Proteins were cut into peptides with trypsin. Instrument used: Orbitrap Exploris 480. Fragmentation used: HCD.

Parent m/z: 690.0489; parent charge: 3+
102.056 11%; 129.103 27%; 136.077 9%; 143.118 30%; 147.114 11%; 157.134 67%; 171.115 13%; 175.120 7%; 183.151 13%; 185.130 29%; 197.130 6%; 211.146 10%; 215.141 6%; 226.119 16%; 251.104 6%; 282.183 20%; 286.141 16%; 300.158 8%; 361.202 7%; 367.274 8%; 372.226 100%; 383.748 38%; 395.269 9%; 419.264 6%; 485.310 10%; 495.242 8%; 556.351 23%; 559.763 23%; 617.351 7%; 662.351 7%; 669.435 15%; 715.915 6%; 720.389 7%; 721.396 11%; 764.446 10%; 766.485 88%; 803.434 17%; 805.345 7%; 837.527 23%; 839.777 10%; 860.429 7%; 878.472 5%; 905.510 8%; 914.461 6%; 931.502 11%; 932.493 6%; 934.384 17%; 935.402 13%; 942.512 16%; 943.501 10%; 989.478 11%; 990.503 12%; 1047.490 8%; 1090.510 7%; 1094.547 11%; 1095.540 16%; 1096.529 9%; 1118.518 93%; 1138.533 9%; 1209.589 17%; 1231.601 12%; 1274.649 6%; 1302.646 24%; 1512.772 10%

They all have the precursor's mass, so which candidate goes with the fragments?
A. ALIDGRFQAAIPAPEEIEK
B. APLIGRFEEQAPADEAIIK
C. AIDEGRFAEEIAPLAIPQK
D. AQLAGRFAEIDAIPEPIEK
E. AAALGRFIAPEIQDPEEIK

C - AIDEGRFAEEIAPLAIPQK.

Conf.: very strong, 99%
Peak identities: E immonium 102.056, y1-H2O 129.103, y1 147.114, a2 157.134, internal-PL-CO 183.151, b2 185.130, internal-PL 211.146, internal-PQ 226.119, internal-IAP 282.183, b3 300.158, internal-GRF 361.202, y3 372.226, y7^2 383.748, internal-IAPL 395.269, y8^2 419.264, y4 485.310, b9^2 495.242, y5 556.351, b10^2 559.763, y6 669.435, y7 766.485, y8 837.527, b8 860.429, y17^2 942.512, b9 989.478, b10 1118.518, b11 1231.601, a12 1274.649, b12 1302.646, b14 1512.772
Likely interfering peptide: GIDYQWEVLEK [z=2] - b2 171.115, b3 286.141, y5 617.351, y6 803.434, y9 1209.589